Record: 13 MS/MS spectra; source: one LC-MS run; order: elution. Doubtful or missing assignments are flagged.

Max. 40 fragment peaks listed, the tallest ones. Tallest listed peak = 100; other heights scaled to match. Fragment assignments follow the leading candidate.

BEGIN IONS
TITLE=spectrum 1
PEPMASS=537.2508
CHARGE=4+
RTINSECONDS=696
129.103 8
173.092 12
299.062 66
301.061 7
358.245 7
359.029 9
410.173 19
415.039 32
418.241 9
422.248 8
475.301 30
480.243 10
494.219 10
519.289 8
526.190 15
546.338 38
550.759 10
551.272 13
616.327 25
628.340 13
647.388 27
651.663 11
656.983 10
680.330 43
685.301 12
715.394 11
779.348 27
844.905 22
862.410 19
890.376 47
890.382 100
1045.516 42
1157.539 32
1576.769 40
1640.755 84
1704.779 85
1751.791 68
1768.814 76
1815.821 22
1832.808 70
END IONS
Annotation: {"422.248": "y3", "680.330": "y5", "1704.779": "y13", "1832.808": "y14", "129.103": "y1-H2O", "358.245": "y3-CH4SO", "616.327": "y5-CH4SO", "715.394": "y6-CH4SO", "1640.755": "y13-CH4SO", "1768.814": "y14-CH4SO", "1815.821": "y14-NH3"}
Peptide call: IAEQSERYQDM(+15.99)VEEM(+15.99)KK
Estimated probability: 90%
Modified residues: oxidation on M11 and oxidation on M15
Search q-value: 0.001
Further peaks fit a co-eluting peptide: ADSHDVHGAPLGPDETAATRK, 4+, precursor 537.01. Ions: y4 475.301, b5 526.190, y5 546.338, y6 647.388, b9 890.376, b12 1157.539

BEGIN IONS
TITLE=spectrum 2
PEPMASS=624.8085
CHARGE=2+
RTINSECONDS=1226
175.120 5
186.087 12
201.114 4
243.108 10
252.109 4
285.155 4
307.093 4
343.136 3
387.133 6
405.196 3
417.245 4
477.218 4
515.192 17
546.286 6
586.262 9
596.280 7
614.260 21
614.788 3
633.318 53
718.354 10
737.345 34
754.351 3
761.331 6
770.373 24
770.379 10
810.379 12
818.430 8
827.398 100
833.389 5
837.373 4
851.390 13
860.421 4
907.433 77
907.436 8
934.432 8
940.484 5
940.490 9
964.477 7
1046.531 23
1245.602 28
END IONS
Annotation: {"810.379": "y6", "907.433": "y7", "186.087": "b2", "243.108": "b3", "633.318": "y5-NH3", "387.133": "int PC(+57.02)E", "515.192": "int PC(+57.02)EQ", "614.260": "int PC(+57.02)EQV", "761.331": "int PC(+57.02)EQVF"}
Peptide call: NAGVPC(+57.02)EQVFK
Estimated probability: 90%
Modified residues: carbamidomethylation on C6
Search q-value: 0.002
Further peaks fit a co-eluting peptide: GNLLNPGADSYK, 2+, precursor 624.81. Ions: b3 285.155, y7 737.345, y8 851.390, y9 964.477

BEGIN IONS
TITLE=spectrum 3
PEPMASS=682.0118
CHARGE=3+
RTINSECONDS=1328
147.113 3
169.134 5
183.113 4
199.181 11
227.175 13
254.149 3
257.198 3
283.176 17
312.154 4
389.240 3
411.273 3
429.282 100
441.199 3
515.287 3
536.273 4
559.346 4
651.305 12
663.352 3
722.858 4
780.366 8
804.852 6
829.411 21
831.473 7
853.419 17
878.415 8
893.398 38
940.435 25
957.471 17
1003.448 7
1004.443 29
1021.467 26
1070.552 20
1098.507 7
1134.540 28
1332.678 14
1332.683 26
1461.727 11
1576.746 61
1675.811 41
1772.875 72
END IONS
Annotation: {"147.113": "y1", "389.240": "y3", "559.346": "y5", "1332.678": "y12", "1461.727": "y13", "1576.746": "y14", "1675.811": "y15", "1772.875": "y16", "722.858": "y13-NH3++", "780.366": "y14-NH3++", "829.411": "y15-H2O++", "183.113": "b2-H2O", "254.149": "b3-H2O", "312.154": "int PVD", "441.199": "int PVDE"}
Peptide call: LSAPVDESAQTDRDGLLEK
Estimated probability: 90%
Modified residues: none
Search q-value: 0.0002

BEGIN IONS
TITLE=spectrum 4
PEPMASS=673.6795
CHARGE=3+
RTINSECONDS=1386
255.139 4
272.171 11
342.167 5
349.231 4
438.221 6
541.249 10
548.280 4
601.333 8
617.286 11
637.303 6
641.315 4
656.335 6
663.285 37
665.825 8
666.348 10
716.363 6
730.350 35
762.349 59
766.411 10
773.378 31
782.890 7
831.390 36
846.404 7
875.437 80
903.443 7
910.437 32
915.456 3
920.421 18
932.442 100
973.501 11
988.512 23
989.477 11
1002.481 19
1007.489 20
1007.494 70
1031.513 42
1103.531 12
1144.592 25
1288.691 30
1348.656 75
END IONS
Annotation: {"272.171": "y2", "730.350": "y7", "831.390": "y8", "932.442": "y9", "1031.513": "y10", "1144.592": "y11", "663.285": "b6", "762.349": "b7", "875.437": "b8", "438.221": "b8++", "988.512": "b9"}
Peptide call: HANPNEVLIVTTGSQGEPR
Estimated probability: 90%
Modified residues: none
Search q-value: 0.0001

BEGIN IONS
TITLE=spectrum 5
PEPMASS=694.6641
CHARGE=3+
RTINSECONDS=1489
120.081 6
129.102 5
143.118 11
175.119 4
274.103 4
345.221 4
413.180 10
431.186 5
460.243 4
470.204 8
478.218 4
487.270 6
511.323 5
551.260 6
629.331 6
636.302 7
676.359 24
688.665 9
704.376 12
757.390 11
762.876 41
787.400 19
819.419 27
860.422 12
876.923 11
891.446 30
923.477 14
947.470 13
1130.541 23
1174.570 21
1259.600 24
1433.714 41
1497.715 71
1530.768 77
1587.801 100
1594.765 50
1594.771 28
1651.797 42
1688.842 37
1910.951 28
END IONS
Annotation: {"175.119": "y1", "551.260": "y5", "787.400": "y7", "1497.715": "y13", "1594.771": "y14", "1651.797": "y15", "876.923": "y16++", "431.186": "b4", "1433.714": "y13-CH4SO", "1530.768": "y14-CH4SO", "1587.801": "y15-CH4SO", "1688.842": "y16-CH4SO", "413.180": "b4-H2O", "470.204": "b5-H2O", "688.665": "precursor-H2O+++", "120.081": "immonium F"}
Peptide call: (-17.03)-QAFTGPPENVRDHVM(+15.99)AASR
Estimated probability: 90%
Modified residues: cyclisation to pyroglutamate on the N-terminus and oxidation on M15
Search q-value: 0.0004

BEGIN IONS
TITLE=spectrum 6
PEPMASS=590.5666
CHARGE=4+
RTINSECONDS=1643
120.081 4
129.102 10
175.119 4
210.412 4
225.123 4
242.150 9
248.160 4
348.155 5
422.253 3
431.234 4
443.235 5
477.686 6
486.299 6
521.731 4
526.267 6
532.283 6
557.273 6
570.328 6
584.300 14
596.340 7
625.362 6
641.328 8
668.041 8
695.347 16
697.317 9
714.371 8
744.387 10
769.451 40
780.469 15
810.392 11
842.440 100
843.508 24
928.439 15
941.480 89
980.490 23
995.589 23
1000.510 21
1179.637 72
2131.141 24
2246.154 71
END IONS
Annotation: {"248.160": "y2", "843.508": "y8", "422.253": "y8++", "486.299": "y9++", "668.041": "y18+++", "2131.141": "y19", "2246.154": "y20", "129.102": "y1-H2O", "348.155": "int EFA", "596.340": "int PKGEAL", "120.081": "immonium F"}
Peptide call: IDEEGRVIEFAEKPKGEALTK
Estimated probability: 90%
Modified residues: none
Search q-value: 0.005

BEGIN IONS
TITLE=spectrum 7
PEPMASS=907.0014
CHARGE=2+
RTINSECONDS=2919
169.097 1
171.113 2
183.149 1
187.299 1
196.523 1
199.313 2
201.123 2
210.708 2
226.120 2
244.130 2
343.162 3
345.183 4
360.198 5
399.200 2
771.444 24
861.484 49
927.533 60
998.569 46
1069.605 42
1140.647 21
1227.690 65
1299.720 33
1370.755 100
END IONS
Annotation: {"360.198": "y4", "771.444": "y9", "927.533": "y11", "998.569": "y12", "1069.605": "y13", "1140.647": "y14", "171.113": "b2", "201.123": "int LS"}
Peptide call: AVLSSGASAAAGVGALAVAGGR
Estimated probability: 90%
Modified residues: none
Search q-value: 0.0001

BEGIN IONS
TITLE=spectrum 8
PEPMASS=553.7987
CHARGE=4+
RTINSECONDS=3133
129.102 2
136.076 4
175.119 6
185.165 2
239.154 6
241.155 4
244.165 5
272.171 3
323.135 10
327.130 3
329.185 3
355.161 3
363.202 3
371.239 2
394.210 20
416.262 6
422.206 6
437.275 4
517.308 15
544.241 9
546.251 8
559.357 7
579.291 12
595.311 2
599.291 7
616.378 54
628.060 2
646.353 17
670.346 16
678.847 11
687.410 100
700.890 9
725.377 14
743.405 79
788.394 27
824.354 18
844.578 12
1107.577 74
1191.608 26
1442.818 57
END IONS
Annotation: {"175.119": "y1", "416.262": "y4", "517.308": "y5", "646.353": "y6", "743.405": "y7", "678.847": "b12++", "363.202": "y7-H2O++", "355.161": "b3-NH3", "1191.608": "b11-H2O"}
Peptide call: QKDLDAGRLPDFLPETAAVR
Estimated probability: 90%
Modified residues: none
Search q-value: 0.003

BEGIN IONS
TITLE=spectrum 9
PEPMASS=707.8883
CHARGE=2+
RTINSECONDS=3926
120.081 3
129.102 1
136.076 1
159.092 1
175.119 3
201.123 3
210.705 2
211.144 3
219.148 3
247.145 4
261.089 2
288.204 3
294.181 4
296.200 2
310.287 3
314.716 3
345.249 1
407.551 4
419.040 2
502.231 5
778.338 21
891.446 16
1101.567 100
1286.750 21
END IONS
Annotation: {"175.119": "y1", "778.338": "y6", "891.446": "y7", "1101.567": "y9", "201.123": "b2", "296.200": "b3-H2O", "211.144": "int IP", "159.092": "immonium W"}
Peptide call: VTIPLIQSDSWR
Estimated probability: 90%
Modified residues: none
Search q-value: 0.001

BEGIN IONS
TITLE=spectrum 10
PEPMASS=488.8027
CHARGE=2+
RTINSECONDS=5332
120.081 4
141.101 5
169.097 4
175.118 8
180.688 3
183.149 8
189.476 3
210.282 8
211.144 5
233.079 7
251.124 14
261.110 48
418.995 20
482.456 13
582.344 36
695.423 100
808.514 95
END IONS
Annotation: {"175.118": "y1", "582.344": "y4", "695.423": "y5", "808.514": "y6", "169.097": "b2", "141.101": "a2", "183.149": "int PL-CO", "211.144": "int PL", "120.081": "immonium F"}
Peptide call: APLLFFLR
Estimated probability: 99%
Modified residues: none
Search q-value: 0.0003

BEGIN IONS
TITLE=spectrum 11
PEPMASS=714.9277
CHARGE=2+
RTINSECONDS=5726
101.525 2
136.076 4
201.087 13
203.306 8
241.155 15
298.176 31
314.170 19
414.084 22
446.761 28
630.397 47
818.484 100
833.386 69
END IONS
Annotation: {"818.484": "y8", "201.087": "b2", "314.170": "b3"}
Peptide call: AELIALPAFAALTK
Estimated probability: 60%

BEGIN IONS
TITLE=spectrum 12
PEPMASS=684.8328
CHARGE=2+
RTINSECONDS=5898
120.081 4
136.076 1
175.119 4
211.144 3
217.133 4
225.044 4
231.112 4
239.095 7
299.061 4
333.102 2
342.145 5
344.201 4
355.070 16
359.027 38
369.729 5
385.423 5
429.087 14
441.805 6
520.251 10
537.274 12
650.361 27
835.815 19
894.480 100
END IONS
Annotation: {"175.119": "y1", "537.274": "y4", "650.361": "y5", "894.480": "y7", "520.251": "y4-NH3", "342.145": "b3-H2O", "231.112": "a2", "120.081": "immonium F"}
Peptide call: (-17.03)-QFTDPFLNTFR
Estimated probability: 90%
Modified residues: cyclisation to pyroglutamate on the N-terminus
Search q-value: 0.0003

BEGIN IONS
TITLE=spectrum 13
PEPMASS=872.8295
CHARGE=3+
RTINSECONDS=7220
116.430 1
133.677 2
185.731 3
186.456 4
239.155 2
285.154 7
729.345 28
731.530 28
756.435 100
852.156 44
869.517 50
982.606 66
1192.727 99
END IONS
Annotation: {"756.435": "y7", "869.517": "y8", "982.606": "y9", "1192.727": "y11", "285.154": "b3"}
Peptide call: GLNIGDIIQSDLNAPILIGNSLPLR
Estimated probability: 60%

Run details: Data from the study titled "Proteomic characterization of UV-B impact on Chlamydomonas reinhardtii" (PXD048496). The sample derives from Chlamydomonas reinhardtii. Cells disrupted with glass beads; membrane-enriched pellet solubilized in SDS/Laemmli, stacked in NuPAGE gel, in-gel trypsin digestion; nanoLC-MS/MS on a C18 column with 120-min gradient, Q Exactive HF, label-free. Sample conditions: material: cells, membrane-enriched pellet; treatment: UV-B; time: 16 h; medium: High Salt Medium. Cleaved with trypsin. Acquired on Q Exactive HF.